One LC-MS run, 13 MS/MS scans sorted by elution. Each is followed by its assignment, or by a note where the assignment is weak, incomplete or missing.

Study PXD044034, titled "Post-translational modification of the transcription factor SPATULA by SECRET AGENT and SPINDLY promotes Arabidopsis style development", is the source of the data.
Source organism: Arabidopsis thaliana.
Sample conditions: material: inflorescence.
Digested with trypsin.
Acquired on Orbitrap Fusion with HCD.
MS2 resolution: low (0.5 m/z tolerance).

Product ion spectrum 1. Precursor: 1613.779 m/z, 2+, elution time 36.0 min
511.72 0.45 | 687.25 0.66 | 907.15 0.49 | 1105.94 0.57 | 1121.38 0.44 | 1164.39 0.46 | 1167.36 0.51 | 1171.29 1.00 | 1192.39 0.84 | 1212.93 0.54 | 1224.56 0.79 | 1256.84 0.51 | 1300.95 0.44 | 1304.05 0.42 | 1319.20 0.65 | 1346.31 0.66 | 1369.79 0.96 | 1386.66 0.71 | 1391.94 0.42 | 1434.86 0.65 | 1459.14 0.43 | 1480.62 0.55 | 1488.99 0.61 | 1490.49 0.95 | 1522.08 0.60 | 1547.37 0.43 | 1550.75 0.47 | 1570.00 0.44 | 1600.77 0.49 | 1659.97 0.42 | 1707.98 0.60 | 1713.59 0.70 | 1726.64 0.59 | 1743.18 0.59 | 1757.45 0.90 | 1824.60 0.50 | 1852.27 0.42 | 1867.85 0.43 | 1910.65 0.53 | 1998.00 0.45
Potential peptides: no peptide assigned

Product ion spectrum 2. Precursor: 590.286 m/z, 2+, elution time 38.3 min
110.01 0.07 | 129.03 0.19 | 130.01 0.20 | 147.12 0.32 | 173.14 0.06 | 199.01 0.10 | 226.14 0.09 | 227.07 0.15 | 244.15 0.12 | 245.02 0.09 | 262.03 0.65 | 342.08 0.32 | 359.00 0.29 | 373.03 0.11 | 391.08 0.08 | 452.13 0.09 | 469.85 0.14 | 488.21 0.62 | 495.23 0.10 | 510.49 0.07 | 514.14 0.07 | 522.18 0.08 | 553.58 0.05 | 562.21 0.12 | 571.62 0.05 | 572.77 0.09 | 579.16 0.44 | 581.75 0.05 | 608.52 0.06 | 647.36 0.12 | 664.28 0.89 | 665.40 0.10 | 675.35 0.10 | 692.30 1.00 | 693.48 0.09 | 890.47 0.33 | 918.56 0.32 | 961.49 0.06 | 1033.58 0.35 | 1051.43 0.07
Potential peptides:
- RSDYGLPEDK	confident, 99%
Modifications: none; Formula: C50H78N14O19; Theoretical neutral mass: 1178.5568 Da; Cleavages seen: 8 of 9
Ion assignments:
  129.03 a1 or y1-H2O
  130.01 y1-NH3
  147.12 y1
  226.14 b2-H2O
  227.07 b2-NH3
  244.15 b2
  262.03 y2
  342.08 b3-NH3
  359.00 b3
  373.03 y3-H2O
  391.08 y3
  488.21 y4
  522.18 b4
  562.21 b5-NH3
  579.16 b5
  675.35 b6-NH3
  692.30 b6
  693.48 b6 13C
  918.56 b8
  1033.58 b9

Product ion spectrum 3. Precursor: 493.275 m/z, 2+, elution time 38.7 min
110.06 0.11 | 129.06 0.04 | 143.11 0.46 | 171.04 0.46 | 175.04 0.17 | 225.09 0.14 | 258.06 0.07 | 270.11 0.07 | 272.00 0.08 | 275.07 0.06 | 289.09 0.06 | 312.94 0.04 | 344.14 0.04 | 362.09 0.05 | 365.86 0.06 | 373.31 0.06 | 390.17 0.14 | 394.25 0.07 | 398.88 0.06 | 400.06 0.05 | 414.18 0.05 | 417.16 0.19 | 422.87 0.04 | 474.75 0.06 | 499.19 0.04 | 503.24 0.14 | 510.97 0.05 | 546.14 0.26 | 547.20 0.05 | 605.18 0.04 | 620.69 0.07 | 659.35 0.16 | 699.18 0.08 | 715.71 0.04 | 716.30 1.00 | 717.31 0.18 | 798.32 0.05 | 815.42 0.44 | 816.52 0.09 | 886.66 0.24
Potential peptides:
- VINLAGENR	fairly confident, 90%
Modifications: none; Formula: C41H72N14O14; Theoretical neutral mass: 984.5352 Da; Cleavages seen: 5 of 8; Source protein: Uncharacterized protein (Q0WR39); Organism: Arabidopsis thaliana
Ion assignments:
  175.04 y1
  272.00 y2-NH3
  289.09 y2
  546.14 y5
  547.20 y5 13C
  659.35 y6
  886.66 y8

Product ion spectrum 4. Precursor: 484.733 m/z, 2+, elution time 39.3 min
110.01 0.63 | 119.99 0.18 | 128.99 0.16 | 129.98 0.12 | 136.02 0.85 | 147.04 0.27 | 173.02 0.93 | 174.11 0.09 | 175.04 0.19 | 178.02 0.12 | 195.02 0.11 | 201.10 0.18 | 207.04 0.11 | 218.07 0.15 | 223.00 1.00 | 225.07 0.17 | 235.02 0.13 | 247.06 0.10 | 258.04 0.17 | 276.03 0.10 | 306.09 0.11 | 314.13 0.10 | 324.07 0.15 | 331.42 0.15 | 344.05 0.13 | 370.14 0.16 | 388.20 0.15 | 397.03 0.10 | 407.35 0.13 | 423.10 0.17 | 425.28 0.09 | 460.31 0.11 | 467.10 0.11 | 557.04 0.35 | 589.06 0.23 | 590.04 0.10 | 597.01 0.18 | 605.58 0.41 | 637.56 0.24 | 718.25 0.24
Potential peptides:
- SYEEELAK	fairly confident, 95%
Modifications: none; Formula: C42H65N9O17; Theoretical neutral mass: 967.4498 Da; Cleavages seen: 4 of 7; Source protein: Maltose/maltodextrin-binding periplasmic protein (malE, P0AEX9); Organism: Escherichia coli
Ion assignments:
  128.99 y1-H2O
  136.02 Imm-Y
  147.04 y1
  201.10 y2-NH3
  218.07 y2
  223.00 a2
  314.13 y3-NH3
  460.31 y4
  718.25 y6

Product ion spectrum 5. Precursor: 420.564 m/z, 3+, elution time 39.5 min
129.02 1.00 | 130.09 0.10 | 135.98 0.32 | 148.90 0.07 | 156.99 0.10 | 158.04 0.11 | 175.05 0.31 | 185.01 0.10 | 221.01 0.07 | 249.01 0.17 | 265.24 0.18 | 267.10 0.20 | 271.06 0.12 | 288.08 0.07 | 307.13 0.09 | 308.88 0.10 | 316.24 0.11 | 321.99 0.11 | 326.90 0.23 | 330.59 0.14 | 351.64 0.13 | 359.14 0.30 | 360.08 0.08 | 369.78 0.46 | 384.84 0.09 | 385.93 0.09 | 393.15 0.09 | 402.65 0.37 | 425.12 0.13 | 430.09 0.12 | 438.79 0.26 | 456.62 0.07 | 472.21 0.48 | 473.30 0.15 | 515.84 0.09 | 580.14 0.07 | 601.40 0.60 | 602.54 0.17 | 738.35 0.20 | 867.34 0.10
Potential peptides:
- TKYEHELALR	confident, 99%
Modifications: none; Formula: C56H90N16O17; Theoretical neutral mass: 1258.6670 Da; Cleavages seen: 9 of 9; Source protein: Keratin, type I cytoskeletal 16 (KRT16, P08779); Organism: Homo sapiens
Ion assignments:
  135.98 Imm-Y
  156.99 y1-H2O
  158.04 y1-NH3
  175.05 y1
  288.08 y2
  330.59 b5²⁺
  359.14 y3
  360.08 y3 13C
  369.78 y6²⁺
  393.15 b3
  425.12 y7-H2O²⁺
  472.21 y4
  473.30 y4 13C
  515.84 y8²⁺
  580.14 y9²⁺
  601.40 y5
  602.54 y5 13C
  738.35 y6
  867.34 y7

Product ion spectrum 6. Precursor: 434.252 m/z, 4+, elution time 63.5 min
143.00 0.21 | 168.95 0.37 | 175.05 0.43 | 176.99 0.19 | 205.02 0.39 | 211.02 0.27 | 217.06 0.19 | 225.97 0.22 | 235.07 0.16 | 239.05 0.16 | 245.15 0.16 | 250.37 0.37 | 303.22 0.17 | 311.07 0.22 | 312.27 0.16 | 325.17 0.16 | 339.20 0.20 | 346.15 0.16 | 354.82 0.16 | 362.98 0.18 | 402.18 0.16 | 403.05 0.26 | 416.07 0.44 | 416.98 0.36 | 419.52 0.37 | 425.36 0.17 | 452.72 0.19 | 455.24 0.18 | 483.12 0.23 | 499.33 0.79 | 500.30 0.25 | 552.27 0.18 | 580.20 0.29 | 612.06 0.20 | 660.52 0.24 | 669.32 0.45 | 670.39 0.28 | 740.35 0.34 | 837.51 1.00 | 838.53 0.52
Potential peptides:
- FGLPPFTHPAGLPVKR	confident, 99%
Modifications: none; Formula: C84H128N22O18; Theoretical neutral mass: 1732.9777 Da; Cleavages seen: 10 of 15
Ion assignments:
  175.05 y1
  176.99 a2
  205.02 b2
  250.37 y4²⁺
  303.22 y2
  402.18 y3
  419.52 y8²⁺
  499.33 y4
  500.30 y4 13C
  612.06 y11²⁺
  660.52 y12²⁺
  669.32 y6
  740.35 y7
  837.51 y8
  838.53 y8 13C

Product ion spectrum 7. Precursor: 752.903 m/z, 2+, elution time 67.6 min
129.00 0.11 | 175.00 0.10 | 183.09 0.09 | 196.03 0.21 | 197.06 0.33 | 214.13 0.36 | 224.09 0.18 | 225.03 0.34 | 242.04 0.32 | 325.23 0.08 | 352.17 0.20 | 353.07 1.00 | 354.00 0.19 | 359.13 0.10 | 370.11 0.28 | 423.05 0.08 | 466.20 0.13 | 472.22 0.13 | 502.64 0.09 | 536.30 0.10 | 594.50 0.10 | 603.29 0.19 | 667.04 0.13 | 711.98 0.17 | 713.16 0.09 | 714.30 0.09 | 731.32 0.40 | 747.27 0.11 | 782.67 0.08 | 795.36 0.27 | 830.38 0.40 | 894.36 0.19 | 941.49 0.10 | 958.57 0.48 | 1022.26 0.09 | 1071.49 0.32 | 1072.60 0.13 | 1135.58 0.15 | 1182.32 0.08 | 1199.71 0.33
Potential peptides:
- QLQLQVQMLTM(ox)R	fairly confident, 95%
Modifications: oxidation on M11; Formula: C63H113N19O19S2; Theoretical neutral mass: 1503.7902 Da; Cleavages seen: 7 of 11
Ion assignments:
  175.00 y1
  214.13 a2
  224.09 b2-H2O
  225.03 b2-NH3
  242.04 b2
  352.17 b3-H2O
  353.07 b3-NH3
  354.00 b3-NH3 13C
  370.11 b3
  423.05 y3
  466.20 b4-NH3
  502.64 y8-H2O²⁺
  536.30 y4
  795.36 y6
  894.36 y7
  1135.58 y9

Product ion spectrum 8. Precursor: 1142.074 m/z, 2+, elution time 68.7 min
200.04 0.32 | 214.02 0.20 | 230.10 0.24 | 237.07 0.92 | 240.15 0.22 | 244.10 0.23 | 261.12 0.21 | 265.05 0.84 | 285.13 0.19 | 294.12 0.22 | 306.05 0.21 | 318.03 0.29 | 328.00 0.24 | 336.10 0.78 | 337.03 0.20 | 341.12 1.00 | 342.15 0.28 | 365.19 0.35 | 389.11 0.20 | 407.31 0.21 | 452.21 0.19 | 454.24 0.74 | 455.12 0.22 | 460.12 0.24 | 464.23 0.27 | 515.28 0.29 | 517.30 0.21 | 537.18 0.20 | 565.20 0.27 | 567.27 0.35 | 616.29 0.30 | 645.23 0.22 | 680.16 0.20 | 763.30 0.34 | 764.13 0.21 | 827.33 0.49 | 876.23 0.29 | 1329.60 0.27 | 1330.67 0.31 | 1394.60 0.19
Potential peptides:
- TYAAAQGVQPDQIIFTDVAM(ox)K	fairly confident, 90%
Modifications: oxidation on M20; Formula: C101H159N25O33S; Theoretical neutral mass: 2282.1253 Da; Cleavages seen: 8 of 20
Ion assignments:
  237.07 a2
  265.05 b2
  294.12 y2
  318.03 b3-H2O
  336.10 b3
  365.19 y3
  389.11 b4-H2O
  407.31 b4
  460.12 b5-H2O
  464.23 y4
  645.23 b7-H2O
  680.16 y6
  827.33 y7

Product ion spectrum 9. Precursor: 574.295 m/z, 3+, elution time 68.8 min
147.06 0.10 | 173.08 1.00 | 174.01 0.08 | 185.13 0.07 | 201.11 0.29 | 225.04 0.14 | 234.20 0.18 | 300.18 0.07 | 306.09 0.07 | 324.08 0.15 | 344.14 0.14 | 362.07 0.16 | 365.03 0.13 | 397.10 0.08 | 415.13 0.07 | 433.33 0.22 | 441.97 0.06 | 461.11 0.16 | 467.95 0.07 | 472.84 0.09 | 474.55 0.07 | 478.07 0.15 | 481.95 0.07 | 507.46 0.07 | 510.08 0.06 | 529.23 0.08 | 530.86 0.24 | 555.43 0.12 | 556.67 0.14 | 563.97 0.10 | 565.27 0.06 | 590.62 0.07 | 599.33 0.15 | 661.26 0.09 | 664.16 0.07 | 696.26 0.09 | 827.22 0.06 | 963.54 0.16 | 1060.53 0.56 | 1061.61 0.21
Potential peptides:
- SLVSHHPPSDSVLMSK	confident, 99%
Modifications: none; Formula: C74H121N21O24S; Theoretical neutral mass: 1719.8614 Da; Cleavages seen: 10 of 15
Ion assignments:
  147.06 y1
  173.08 a2
  201.11 b2
  234.20 y2
  300.18 b3
  365.03 y3
  461.11 y4-NH3
  474.55 y13³⁺
  478.07 y4
  529.23 b10²⁺
  530.86 y10²⁺
  563.97 b11-H2O²⁺
  599.33 y11²⁺
  661.26 b6
  664.16 y6
  963.54 y9
  1060.53 y10
  1061.61 y10 13C

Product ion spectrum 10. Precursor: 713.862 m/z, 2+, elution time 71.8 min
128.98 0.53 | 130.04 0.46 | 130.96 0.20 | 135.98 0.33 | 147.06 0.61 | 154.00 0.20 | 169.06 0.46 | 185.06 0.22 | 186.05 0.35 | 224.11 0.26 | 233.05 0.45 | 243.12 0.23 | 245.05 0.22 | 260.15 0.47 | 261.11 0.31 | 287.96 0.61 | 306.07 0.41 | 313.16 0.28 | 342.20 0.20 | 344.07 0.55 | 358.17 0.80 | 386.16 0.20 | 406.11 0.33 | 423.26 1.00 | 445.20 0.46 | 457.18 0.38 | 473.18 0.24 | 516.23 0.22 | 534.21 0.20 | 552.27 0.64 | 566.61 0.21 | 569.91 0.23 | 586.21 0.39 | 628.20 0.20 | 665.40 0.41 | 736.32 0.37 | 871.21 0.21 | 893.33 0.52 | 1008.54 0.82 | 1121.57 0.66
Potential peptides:
- ASM(ox)LDEVIEYLK	confident, 99%
Modifications: oxidation on M3; Formula: C63H103N13O22S; Theoretical neutral mass: 1425.7061 Da; Cleavages seen: 8 of 11
Ion assignments:
  128.98 y1-H2O
  135.98 Imm-Y
  147.06 y1
  243.12 y2-NH3
  260.15 y2
  306.07 b3
  423.26 y3
  516.23 b5-H2O
  534.21 b5
  552.27 y4
  665.40 y5
  893.33 y7
  1008.54 y8
  1121.57 y9

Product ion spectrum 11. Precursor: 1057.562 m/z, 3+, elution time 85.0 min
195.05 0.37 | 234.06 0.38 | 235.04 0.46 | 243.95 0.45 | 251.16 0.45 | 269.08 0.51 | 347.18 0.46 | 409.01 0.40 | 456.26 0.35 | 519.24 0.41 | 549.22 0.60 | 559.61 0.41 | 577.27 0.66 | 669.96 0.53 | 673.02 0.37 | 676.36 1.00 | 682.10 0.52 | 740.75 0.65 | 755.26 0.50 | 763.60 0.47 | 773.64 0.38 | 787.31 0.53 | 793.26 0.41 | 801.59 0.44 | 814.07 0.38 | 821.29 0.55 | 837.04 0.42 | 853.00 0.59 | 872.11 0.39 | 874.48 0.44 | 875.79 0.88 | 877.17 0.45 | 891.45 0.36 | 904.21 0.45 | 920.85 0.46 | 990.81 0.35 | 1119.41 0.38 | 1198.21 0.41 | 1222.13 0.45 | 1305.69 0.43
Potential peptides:
- VGLGHLVAKNEDEYVQLSVDLASDVTALSK	fairly confident, 90%
Modifications: none; Formula: C139H228N36O48; Theoretical neutral mass: 3169.6507 Da; Cleavages seen: 11 of 29
Ion assignments:
  234.06 y2
  347.18 y3
  519.24 y5
  577.27 b6
  676.36 b7
  682.10 b13²⁺
  763.60 b14²⁺
  877.17 b16²⁺
  891.45 y9
  1119.41 y11
  1305.69 y13

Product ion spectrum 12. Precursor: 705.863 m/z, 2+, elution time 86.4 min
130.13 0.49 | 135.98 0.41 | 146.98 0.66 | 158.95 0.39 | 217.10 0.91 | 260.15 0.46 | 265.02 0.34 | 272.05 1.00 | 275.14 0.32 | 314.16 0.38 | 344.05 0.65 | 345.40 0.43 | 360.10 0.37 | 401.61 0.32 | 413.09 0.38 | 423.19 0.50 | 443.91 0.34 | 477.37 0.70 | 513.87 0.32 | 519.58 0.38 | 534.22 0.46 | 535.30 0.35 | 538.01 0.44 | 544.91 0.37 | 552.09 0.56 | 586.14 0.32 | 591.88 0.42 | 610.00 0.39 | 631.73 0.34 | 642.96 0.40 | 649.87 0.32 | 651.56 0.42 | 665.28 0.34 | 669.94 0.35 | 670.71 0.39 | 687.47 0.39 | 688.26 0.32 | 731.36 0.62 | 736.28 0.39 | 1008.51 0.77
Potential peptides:
- ASMLDEVIEYLK	confident, 98%
Modifications: none; Formula: C63H103N13O21S; Theoretical neutral mass: 1409.7112 Da; Cleavages seen: 7 of 11
Ion assignments:
  135.98 Imm-Y
  146.98 y1
  158.95 b2
  260.15 y2
  272.05 b3-H2O
  423.19 y3
  552.09 y4
  665.28 y5
  1008.51 y8

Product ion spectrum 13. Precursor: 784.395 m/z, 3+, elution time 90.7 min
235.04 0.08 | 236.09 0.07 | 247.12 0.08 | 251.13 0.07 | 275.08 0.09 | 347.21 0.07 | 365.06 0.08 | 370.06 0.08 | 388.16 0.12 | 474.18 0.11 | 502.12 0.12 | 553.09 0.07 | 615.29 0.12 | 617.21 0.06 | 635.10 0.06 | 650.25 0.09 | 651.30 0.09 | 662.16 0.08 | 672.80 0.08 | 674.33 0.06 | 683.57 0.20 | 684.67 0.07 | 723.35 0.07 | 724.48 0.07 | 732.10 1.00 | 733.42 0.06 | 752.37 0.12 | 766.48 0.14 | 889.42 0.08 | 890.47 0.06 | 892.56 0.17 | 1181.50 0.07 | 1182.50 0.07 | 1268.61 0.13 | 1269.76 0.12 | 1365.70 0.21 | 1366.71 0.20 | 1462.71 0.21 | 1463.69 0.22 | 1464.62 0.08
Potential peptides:
- INHHLHHPPSSSDEISQFLR	confident, 99%
Modifications: none; Formula: C103H155N33O31; Theoretical neutral mass: 2350.1567 Da; Cleavages seen: 11 of 19
Ion assignments:
  347.21 b3-H2O
  365.06 b3
  474.18 a4
  502.12 b4
  615.29 b5
  635.10 y11²⁺
  650.25 y5
  672.80 b12²⁺
  674.33 y12-H2O²⁺
  683.57 y12²⁺
  732.10 y13²⁺
  752.37 b6
  889.42 b7
  892.56 y7
  1181.50 y10
  1182.50 y10 13C
  1268.61 y11
  1269.76 y11 13C
  1365.70 y12
  1366.71 y12 13C
  1462.71 y13
  1463.69 y13 13C